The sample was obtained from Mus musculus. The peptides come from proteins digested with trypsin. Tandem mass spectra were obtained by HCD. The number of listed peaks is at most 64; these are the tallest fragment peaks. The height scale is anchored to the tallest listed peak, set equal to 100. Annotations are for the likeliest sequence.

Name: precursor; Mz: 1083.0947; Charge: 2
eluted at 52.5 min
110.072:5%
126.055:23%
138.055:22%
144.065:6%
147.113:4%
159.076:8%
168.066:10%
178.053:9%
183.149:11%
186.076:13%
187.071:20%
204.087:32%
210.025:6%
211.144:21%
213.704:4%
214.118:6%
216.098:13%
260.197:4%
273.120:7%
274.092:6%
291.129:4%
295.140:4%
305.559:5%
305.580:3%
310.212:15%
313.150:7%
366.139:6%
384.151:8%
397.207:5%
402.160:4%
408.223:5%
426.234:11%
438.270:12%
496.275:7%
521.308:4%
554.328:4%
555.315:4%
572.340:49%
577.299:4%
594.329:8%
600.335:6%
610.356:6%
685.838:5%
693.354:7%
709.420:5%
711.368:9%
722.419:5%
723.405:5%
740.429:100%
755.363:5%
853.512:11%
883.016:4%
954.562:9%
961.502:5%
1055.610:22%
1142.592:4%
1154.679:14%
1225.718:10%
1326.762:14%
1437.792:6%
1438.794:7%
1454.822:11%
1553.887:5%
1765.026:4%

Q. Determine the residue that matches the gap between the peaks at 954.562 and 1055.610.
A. With a residue mass of 101.048, threonine (T) matches the gap of 101.048.

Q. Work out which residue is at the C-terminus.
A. Residue: lysine (K).

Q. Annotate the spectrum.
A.
mz,ion
740.429,y7
572.340,y5
1055.610,y10
211.144,int PL
187.071,b2
310.212,int PLV
1326.762,y13
1154.679,y11
216.098,int SQ
438.270,int QPLV
183.149,int PL-CO
426.234,int SQPL
853.512,y8
1454.822,y14
1225.718,y12
954.562,y9
711.368,b7
384.151,b4-H2O
594.329,int PAPTNL
159.076,a2
693.354,b7-H2O
313.150,int SQP
1438.794,y14-NH3 isotope
1437.792,y14-NH3
610.356,int PLVQTA
723.405,y7-NH3
1553.887,y15
722.419,y7-H2O
555.315,y5-NH3
147.113,y1
402.160,b4
554.328,y5-H2O
295.140,int SQP-H2O
260.197,y2

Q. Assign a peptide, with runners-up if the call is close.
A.
* GESQPLVQTAVTTIPAPTNLK | confident

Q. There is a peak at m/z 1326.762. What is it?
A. The peak at m/z 1326.762 comes from y13, that is, the last 13 residues (TAVTTIPAPTNLK), charge 1+.

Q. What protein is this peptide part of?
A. Fibronectin (Q9Z1Z7), residues 26 to 46; number of other genes with the same peptide: 1.

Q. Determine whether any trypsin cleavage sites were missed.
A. Count: 0.